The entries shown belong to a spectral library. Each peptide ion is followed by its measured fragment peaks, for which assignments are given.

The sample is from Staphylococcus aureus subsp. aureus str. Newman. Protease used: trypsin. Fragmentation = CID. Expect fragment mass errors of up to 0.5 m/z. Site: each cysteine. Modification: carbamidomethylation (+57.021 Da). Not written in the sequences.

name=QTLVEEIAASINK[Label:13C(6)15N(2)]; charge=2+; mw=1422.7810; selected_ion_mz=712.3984
m/z          rel_int      ion
--------------------------------------
269.2        24           y2
308.1        19
325.2        18
382.2        21           y3
397.1        33
412.3        189
424.4        19           b4-H2O
425.3        52           b4-NH3
469.3        151          y4
539.8        20
540.5        119          y5
553.7        21
554.4        31           b5-NH3
571.4        20           b5
593.7        17
606.7        20
611.4        172          y6
629.6        20
635.2        27
644.0        22
661.4        17
673.1        16
677.6        19
678.9        21
682.5        27           b6-H2O
683.4        58           b6-NH3
691.7        28
694.6        210
695.4        158
697.5        28
699.0        26
700.3        56
703.4        999          parent-H2O++
724.6        73           y7
774.5        21
778.3        40
795.7        37
796.5        67           b7-NH3
813.5        32           b7
831.5        19
839.8        72
840.6        45
849.5        18
853.5        134          y8
866.7        45           b8-H2O
867.5        63           b8-NH3
879.3        19
881.9        19
884.5        29           b8
889.6        17
896.3        29
897.2        58
937.7        41           b9-H2O
938.6        25
946.4        24
947.2        17
955.6        53           b9
960.7        40
961.7        20
981.8        53
982.6        224          y9
1009.3       17
1081.7       103          y10
1194.8       72           y11
END
Confidence: very high

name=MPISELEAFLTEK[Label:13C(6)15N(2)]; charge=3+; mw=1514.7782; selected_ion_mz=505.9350
m/z          rel_int      ion
--------------------------------------
190.0        44
219.2        45
284.2        80           y2
314.1        45
323.1        236          y5++
336.1        41
349.7        120
358.6        257          y6++
384.4        41
385.2        420          y3
391.4        58
392.3        42
395.3        42
400.7        287          b7++
413.3        73
414.2        44
423.0        102
427.2        92
435.3        80
436.2        255          b8++
443.4        92
460.2        56
461.2        79
462.4        54
470.3        67
477.4        118
478.4        61
480.3        202
487.3        166
488.4        228
489.2        68
494.0        144
495.8        263
497.5        121
498.4        642          y4
558.4        381          b5
566.3        597          b10++
574.3        55
587.2        162
587.9        77
607.9        144          b11-H2O++
616.9        164          b11++
617.6        56
626.4        73
627.4        64
643.8        99
644.5        164          y11++
645.4        836          y5
653.5        59           b6-H2O
671.4        656          b6
672.4        202          b6 iso1
681.7        40
684.0        224          y12-H2O++
693.0        135          y12++
698.4        72           y6-H2O
715.5        100
716.5        999          y6
782.5        42           b7-H2O
800.4        777          b7
827.6        71
845.5        149          y7
871.4        719          b8
1000.5       47           b9-H2O
1018.6       178          b9
END
Confidence: very high

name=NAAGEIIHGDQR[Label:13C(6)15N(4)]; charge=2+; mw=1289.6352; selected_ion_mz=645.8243
m/z          rel_int      ion
--------------------------------------
257.2        47           b3
295.2        44           y2-H2O
296.2        35
312.0        93
313.2        640          y2
424.3        50
426.2        59           b5-NH3
427.3        86
441.2        61
442.2        48
443.2        97           b5
445.3        35
459.2        62
485.3        324          y4
511.2        57
517.7        148          y9++
521.3        54
523.4        46
524.3        41
537.1        37
539.4        105          b6-NH3
542.2        68
543.2        49
544.4        38
553.3        349          y10++
556.3        111          b6
560.1        48
577.5        33
588.1        48
589.0        93           y11++
593.8        67
609.4        74
610.4        114
619.1        41
621.4        70
622.4        571          y5
623.5        65           y5 iso1
627.4        999
628.4        472
636.6        304          parent-H2O++
637.4        237
652.3        55
655.4        41
669.5        61           b7
729.5        53
730.5        48
735.4        457          y6
750.5        38
768.4        121
778.5        57           a8
789.4        37           b8-NH3
793.5        60
806.4        254          b8
848.5        301          y7
867.6        59
961.5        92           b10-NH3
977.9        173
978.5        939          b10
979.6        74           b10 iso1
998.5        97
1034.6       276          y9
1097.8       80
1105.7       94           y10
1106.6       35           b11
END
Confidence: very high